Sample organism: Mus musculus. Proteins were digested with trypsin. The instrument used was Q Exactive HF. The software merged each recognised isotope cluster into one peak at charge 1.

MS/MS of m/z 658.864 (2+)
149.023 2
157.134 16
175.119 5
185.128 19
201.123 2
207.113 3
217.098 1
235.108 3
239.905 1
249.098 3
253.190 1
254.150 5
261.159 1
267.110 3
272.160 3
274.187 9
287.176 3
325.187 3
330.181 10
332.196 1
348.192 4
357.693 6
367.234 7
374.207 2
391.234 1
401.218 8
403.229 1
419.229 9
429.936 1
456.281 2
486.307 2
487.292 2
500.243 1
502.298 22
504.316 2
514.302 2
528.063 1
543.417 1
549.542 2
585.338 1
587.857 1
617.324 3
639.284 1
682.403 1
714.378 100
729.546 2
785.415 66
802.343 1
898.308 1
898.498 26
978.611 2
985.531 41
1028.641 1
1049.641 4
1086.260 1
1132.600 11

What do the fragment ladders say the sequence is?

The precursor ion at m/z 658.864 carries charge 2+, so its neutral mass is 1315.713 Da.

Beginning at water plus a proton (19.018), read the y ions from the C-terminus:
y1 175.119: +156.101 = R
y2 274.187: +99.068 = V
y3 403.229: +129.042 = E
y4 502.298: +99.069 = V
y5 617.324: +115.026 = D
y6 714.378: +97.054 = P
y7 785.415: +71.037 = A
y8 898.498: +113.083 = L/I
y9 985.531: +87.033 = S
y10 1132.600: +147.069 = F
MH+ minus the last y ion: 184.12 = a gap that fits A + L/I (order open)

Reading the b ions from the N-terminus, with a proton (1.007) as the start:
b2 185.128: +184.121 = a gap that fits A + L/I (order open)
b3 332.196: +147.068 = F
b4 419.229: +87.033 = S

That gives (184.121 Da)FSLAPDVEVR; these steps do not settle the rest. L is written for L/I.

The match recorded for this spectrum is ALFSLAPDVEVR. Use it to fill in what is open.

184.121 = AL (calculated 184.121)
Total: 1315.714 Da calculated, 1315.713 Da from the precursor.

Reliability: 0.99
Labelled peaks:
y1 175.119
y2 274.187
y3 403.229
y4 502.298
y5 617.324
y6 714.378
y6 2+ 357.693
y7 785.415
y8 898.498
y9 985.531
y10 1132.600
b2 185.128
b3 332.196
b4 419.229
b4-H2O 401.218
b5-H2O 514.302
b6-H2O 585.338
a2 157.134
a4 391.234
internal SL 201.123
internal FS-CO 207.113
internal FS-H2O 217.098
internal FS 235.108
internal SLA-H2O 254.150
internal LF 261.159
internal SLA 272.160
internal LFS-H2O 330.181
internal LFS 348.192